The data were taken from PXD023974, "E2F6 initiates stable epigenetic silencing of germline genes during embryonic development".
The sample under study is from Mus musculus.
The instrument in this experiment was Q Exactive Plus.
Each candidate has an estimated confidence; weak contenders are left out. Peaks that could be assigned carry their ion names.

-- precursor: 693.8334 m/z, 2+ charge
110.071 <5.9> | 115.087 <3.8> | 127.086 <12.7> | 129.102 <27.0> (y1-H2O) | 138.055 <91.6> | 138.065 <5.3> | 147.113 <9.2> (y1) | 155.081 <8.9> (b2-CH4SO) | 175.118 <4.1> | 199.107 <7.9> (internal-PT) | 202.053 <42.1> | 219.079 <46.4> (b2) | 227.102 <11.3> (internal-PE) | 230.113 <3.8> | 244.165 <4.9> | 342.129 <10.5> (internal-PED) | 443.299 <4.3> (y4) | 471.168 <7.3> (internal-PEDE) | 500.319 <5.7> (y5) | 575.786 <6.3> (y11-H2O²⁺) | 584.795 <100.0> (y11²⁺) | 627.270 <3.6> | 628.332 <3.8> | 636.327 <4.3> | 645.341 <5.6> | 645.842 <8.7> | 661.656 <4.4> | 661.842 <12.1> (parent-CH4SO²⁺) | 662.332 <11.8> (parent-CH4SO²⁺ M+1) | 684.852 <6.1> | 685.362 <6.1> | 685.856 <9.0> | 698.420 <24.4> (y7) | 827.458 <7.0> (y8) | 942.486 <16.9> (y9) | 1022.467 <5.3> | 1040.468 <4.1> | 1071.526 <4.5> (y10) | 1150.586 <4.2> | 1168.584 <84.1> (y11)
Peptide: AM(ox)PEDEPTGPAKK
Confidence: high
Molecular formula: C58H95N15O22S; Calculated monoisotopic mass: 1385.6497 Da; Measured neutral mass: 1385.652 Da; Stretches of unproven order: A1-M2, P7-T8, P10-K12